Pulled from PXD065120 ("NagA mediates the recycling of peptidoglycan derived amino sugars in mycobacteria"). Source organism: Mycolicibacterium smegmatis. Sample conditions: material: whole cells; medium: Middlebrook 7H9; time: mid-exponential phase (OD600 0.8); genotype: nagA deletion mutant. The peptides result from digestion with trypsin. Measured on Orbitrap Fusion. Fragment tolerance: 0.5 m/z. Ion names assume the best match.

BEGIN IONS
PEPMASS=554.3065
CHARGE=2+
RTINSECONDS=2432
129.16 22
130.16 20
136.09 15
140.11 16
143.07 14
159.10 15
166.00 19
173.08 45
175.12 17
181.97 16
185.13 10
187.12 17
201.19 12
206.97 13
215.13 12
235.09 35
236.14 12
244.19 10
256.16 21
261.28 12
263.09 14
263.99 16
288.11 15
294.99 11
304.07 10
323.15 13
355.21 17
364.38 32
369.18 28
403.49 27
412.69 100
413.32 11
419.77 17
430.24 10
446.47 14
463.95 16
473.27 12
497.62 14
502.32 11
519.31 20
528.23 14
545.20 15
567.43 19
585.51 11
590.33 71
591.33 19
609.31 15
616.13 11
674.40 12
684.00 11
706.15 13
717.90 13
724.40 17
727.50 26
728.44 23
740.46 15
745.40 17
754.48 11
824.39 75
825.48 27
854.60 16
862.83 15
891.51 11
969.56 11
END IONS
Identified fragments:
y1+ +R 175.12
y4+ +GTW 519.31
y5+ +A 590.33
y6+ +H 727.50
y6++ 364.38
y7+ +P 824.39
y7++ 412.69
a2+ 143.07
a3+ 256.16
imm(W) 159.10
y5+ iso1 591.33
y7+ iso1 825.48
Peptide candidates:
1) LGLPHAGTWR (confidence 99%)
Chemical formula: C51H78N16O12; Monoisotopic mass: 1106.5985 Da; Precursor mass error: -0.1 ppm; Intensity explained: 35%; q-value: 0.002; From protein: 1,4-alpha-glucan branching enzyme GlgB (glgB, A0R1Y4); Protein positions: 677-686